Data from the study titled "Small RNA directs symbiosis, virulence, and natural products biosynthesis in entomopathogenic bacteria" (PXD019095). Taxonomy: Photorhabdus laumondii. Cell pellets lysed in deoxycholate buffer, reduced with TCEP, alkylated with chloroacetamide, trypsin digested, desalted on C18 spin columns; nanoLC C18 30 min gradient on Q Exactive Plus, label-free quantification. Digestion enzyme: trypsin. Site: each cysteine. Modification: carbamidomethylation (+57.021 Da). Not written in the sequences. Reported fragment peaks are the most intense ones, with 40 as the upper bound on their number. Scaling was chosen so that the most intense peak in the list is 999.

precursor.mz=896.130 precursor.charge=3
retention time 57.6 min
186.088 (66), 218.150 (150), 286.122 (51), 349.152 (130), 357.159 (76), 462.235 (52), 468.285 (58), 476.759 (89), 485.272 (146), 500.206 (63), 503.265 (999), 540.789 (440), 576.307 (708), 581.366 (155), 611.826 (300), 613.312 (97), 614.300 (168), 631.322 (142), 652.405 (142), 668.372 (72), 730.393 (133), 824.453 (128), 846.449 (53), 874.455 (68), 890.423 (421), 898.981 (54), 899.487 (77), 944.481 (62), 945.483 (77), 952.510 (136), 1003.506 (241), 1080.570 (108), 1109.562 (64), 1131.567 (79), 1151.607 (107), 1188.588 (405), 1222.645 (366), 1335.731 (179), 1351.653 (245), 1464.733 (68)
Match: IPISGIAGDQQAALYGQLCVQPGMAK
Chance of being right: 95%
PTMs: only the fixed ones | Molecular formula: C117H192N32O36S2 | Calculated mass: 2685.3618 Da | Backbone bonds with an ion: 17 of 25 | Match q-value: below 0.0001
Fragment matches: 186.088 (internal GQ), 218.150 (y2), 286.122 (internal PGM), 349.152 (internal YGQ), 357.159 (internal PGMA), 462.235 (internal LYGQ), 468.285 (b5), 503.265 (y5), 581.366 (b6), 614.300 (y6-NH3), 631.322 (y6), 652.405 (b7), 730.393 (y7), 824.453 (b9), 890.423 (y8), 952.510 (b10), 1003.506 (y9), 1080.570 (b11), 1131.567 (y10), 1151.607 (b12), 1188.588 (y11), 1222.645 (b13), 1335.731 (b14), 1351.653 (y12), 1464.733 (y13)